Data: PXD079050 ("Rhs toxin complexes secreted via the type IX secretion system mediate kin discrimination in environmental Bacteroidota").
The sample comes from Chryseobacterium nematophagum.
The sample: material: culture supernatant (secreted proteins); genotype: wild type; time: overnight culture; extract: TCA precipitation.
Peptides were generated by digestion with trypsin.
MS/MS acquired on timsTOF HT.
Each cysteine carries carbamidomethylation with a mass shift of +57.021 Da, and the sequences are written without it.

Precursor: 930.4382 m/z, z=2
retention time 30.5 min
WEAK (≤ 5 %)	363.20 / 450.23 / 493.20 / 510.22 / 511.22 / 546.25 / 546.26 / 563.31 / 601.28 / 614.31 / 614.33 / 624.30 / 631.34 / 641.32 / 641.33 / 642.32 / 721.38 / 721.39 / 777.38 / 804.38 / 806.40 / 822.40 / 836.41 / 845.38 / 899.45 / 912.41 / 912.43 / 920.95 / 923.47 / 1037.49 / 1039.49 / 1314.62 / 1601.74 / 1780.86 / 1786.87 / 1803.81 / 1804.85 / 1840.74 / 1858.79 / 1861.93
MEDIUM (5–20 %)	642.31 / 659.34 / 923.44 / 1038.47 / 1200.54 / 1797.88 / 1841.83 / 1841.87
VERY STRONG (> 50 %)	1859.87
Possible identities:
- LGSSSNIYNSDGTLSSTR via the M+1 peak (possible, 50%)
- LGSSSNIYN[+0.9840]SDGTLSSTR (possible, 40%)
Neutral mass: 1858.862 Da (M+1 peak)
Matched peaks for the leading candidate: 363.20: y3, 450.23: y4, 546.25: b6, 563.31: y5, 631.34: a7, 641.33: b7-H2O, 642.31: b7-NH3, 659.34: b7, 721.38: y7, 804.38: b8-H2O, 822.40: b8, 836.41: y8, 923.44: y9, 1037.49: y10, 1200.54: y11, 1601.74: y15